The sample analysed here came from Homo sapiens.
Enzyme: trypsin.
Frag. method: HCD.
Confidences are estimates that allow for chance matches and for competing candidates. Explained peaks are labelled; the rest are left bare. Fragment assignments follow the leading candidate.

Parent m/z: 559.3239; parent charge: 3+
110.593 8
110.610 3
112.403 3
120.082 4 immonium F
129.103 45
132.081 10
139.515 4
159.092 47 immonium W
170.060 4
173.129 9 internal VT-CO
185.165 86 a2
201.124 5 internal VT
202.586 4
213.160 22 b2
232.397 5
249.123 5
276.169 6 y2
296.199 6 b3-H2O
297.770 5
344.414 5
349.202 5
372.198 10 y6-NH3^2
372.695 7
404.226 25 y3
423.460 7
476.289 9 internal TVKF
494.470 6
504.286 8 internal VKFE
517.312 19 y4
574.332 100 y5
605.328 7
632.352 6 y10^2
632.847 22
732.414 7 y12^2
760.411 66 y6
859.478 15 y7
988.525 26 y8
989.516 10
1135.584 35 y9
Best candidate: LVTVKFEVWGLQTR (very strong)
Elemental formula: C79H126N20O20
Precursor neutral mass: 1674.950 Da
Order not shown by the fragments: L1-V2, T3-V4, T13-R14